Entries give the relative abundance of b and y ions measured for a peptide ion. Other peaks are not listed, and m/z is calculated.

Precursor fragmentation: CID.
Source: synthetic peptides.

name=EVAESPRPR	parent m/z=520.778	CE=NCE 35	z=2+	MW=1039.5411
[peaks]
mz[866.437] = 8 (b8)
mz[812.437] = 22 (y7)
mz[769.384] = 23 (b7)
mz[741.400] = 11 (y6)
mz[613.283] = 8 (b6)
mz[612.358] = 36 (y5)
mz[525.326] = 5 (y4)
mz[456.257] = 100 (y8++)
mz[433.722] = 2 (b8++)
mz[429.198] = 10 (b4)
mz[428.273] = 2 (y3)
mz[406.722] = 57 (y7++)
mz[371.204] = 7 (y6++)
mz[300.155] = 5 (b3)
mz[272.172] = 37 (y2)
mz[263.166] = 13 (y4++)
mz[229.118] = 8 (b2)
mz[175.119] = 16 (y1)

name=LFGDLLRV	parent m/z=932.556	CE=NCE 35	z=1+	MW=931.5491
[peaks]
mz[819.472] = 3 (y7)
mz[815.477] = 38 (b7)
mz[672.404] = 3 (y6)
mz[659.376] = 3 (b6)
mz[615.382] = 3 (y5)
mz[546.292] = 9 (b5)
mz[500.355] = 100 (y4)
mz[433.208] = 6 (b4)
mz[387.271] = 4 (y3)

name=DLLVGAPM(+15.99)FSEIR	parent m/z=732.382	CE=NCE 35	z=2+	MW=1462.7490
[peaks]
mz[1289.645] = 3 (b12)
mz[1176.561] = 2 (b11)
mz[1122.561] = 21 (y10)
mz[1047.518] = 2 (b10)
mz[1023.493] = 100 (y9)
mz[966.471] = 18 (y8)
mz[960.486] = 3 (b9)
mz[895.434] = 88 (y7)
mz[813.417] = 2 (b8)
mz[798.381] = 1 (y6)
mz[674.868] = 2 (y12++)
mz[666.382] = 1 (b7)
mz[651.346] = 2 (y5)
mz[618.326] = 15 (y11++)
mz[569.329] = 33 (b6)
mz[561.784] = 33 (y10++)
mz[504.278] = 4 (y4)
mz[498.292] = 6 (b5)
mz[448.221] = 4 (y7++)
mz[441.271] = 18 (b4)
mz[417.246] = 2 (y3)
mz[399.694] = 1 (y6++)
mz[342.202] = 27 (b3)
mz[288.203] = 3 (y2)
mz[229.118] = 9 (b2)

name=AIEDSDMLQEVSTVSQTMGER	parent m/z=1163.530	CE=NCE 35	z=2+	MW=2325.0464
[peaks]
mz[1965.878] = 1 (b18)
mz[1834.838] = 2 (b17)
mz[1810.831] = 1 (y16)
mz[1733.790] = 4 (b16)
mz[1695.804] = 3 (y15)
mz[1605.731] = 3 (b15)
mz[1564.764] = 5 (y14)
mz[1518.699] = 20 (b14)
mz[1451.679] = 14 (y13)
mz[1419.631] = 4 (b13)
mz[1323.621] = 16 (y12)
mz[1318.583] = 7 (b12)
mz[1231.551] = 24 (b11)
mz[1194.578] = 14 (y11)
mz[1132.483] = 15 (b10)
mz[1128.012] = 2 (y20++)
mz[1095.510] = 54 (y10)
mz[1071.470] = 3 (y19++)
mz[1008.478] = 16 (y9)
mz[1003.440] = 8 (b9)
mz[949.435] = 1 (y17++)
mz[907.430] = 14 (y8)
mz[875.382] = 7 (b8)
mz[808.362] = 100 (y7)
mz[762.297] = 5 (b7)
mz[721.330] = 8 (y6)
mz[631.257] = 2 (b6)
mz[593.271] = 11 (y5)
mz[492.223] = 3 (y4)
mz[429.198] = 1 (b4)
mz[361.183] = 2 (y3)

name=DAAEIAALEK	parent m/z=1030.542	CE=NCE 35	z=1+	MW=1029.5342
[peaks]
mz[915.515] = 53 (y9)
mz[884.436] = 33 (b9)
mz[844.477] = 13 (y8)
mz[773.440] = 12 (y7)
mz[755.393] = 55 (b8)
mz[644.398] = 34 (y6)
mz[642.309] = 100 (b7)
mz[571.272] = 30 (b6)
mz[531.314] = 36 (y5)
mz[500.235] = 16 (b5)
mz[460.277] = 29 (y4)
mz[389.239] = 12 (y3)
mz[387.151] = 9 (b4)

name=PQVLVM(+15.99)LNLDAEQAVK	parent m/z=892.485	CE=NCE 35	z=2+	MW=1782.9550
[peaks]
mz[1637.857] = 15 (b15)
mz[1558.851] = 26 (y14)
mz[1538.788] = 11 (b14)
mz[1467.751] = 7 (b13)
mz[1459.782] = 44 (y13)
mz[1346.698] = 44 (y12)
mz[1339.693] = 11 (b12)
mz[1247.630] = 100 (y11)
mz[1210.650] = 11 (b11)
mz[1139.613] = 30 (b10)
mz[1100.595] = 52 (y10)
mz[1024.586] = 19 (b9)
mz[987.511] = 67 (y9)
mz[911.502] = 11 (b8)
mz[873.468] = 30 (y8)
mz[843.958] = 19 (y15++)
mz[797.459] = 33 (b7)
mz[779.929] = 37 (y14++)
mz[760.384] = 63 (y7)
mz[684.375] = 26 (b6)
mz[673.853] = 4 (y12++)
mz[645.357] = 33 (y6)
mz[574.320] = 19 (y5)
mz[550.801] = 7 (y10++)
mz[537.340] = 33 (b5)
mz[494.259] = 7 (y9++)
mz[445.277] = 15 (y4)
mz[438.271] = 30 (b4)
mz[325.187] = 26 (b3)
mz[317.218] = 7 (y3)

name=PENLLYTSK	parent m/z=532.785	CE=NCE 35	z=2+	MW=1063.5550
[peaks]
mz[967.509] = 25 (y8)
mz[918.457] = 2 (b8)
mz[838.467] = 100 (y7)
mz[831.425] = 3 (b7)
mz[730.377] = 8 (b6)
mz[724.424] = 22 (y6)
mz[611.340] = 49 (y5)
mz[567.314] = 11 (b5)
mz[498.256] = 46 (y4)
mz[484.258] = 1 (y8++)
mz[454.230] = 21 (b4)
mz[419.737] = 2 (y7++)
mz[341.146] = 28 (b3)
mz[335.193] = 20 (y3)
mz[306.174] = 2 (y5++)
mz[234.145] = 8 (y2)
mz[227.103] = 33 (b2)

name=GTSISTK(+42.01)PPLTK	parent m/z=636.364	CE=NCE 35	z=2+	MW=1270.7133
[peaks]
mz[1125.615] = 4 (b11)
mz[1113.651] = 1 (y10)
mz[1026.619] = 2 (y9)
mz[1024.567] = 6 (b10)
mz[913.535] = 67 (y8)
mz[826.503] = 20 (y7)
mz[725.456] = 16 (y6)
mz[717.378] = 29 (b7)
mz[607.853] = 3 (y11++)
mz[557.329] = 6 (y10++)
mz[555.350] = 100 (y5)
mz[547.272] = 3 (b6)
mz[513.813] = 6 (y9++)
mz[512.787] = 1 (b10++)
mz[458.297] = 3 (y4)
mz[457.271] = 3 (y8++)
mz[446.225] = 3 (b5)
mz[359.193] = 8 (b4)
mz[248.160] = 3 (y2)
mz[246.108] = 1 (b3)

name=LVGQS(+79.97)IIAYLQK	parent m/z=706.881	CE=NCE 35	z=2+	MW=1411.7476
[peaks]
mz[1266.649] = 8 (b11)
mz[1200.602] = 40 (y10)
mz[1138.591] = 6 (b10)
mz[1025.507] = 13 (b9)
mz[1015.522] = 25 (y8)
mz[862.443] = 4 (b8)
mz[848.524] = 24 (y7)
mz[791.406] = 8 (b7)
mz[735.440] = 71 (y6)
mz[678.322] = 46 (b6)
mz[650.339] = 31 (y11++)
mz[622.356] = 100 (y5)
mz[600.805] = 38 (y10++)
mz[572.294] = 14 (y9++)
mz[565.238] = 4 (b5)
mz[551.319] = 90 (y4)
mz[508.265] = 9 (y8++)
mz[398.240] = 8 (b4)
mz[388.255] = 46 (y3)
mz[368.224] = 11 (y6++)
mz[275.171] = 9 (y2)
mz[213.160] = 7 (b2)

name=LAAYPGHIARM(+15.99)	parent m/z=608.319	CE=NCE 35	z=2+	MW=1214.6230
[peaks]
mz[1031.509] = 3 (y9)
mz[960.472] = 5 (y8)
mz[894.483] = 3 (b9)
mz[823.446] = 5 (b8)
mz[797.409] = 100 (y7)
mz[710.362] = 4 (b7)
mz[700.356] = 7 (y6)
mz[643.334] = 2 (y5)
mz[573.303] = 17 (b6)
mz[551.777] = 18 (y10++)
mz[525.796] = 37 (b10++)
mz[516.282] = 21 (b5)
mz[506.276] = 9 (y4)
mz[480.740] = 19 (y8++)
mz[447.745] = 2 (b9++)
mz[419.229] = 9 (b4)
mz[412.227] = 2 (b8++)
mz[399.208] = 21 (y7++)
mz[393.191] = 8 (y3)
mz[350.682] = 2 (y6++)
mz[322.154] = 6 (y2)
mz[256.166] = 16 (b3)
mz[185.128] = 6 (b2)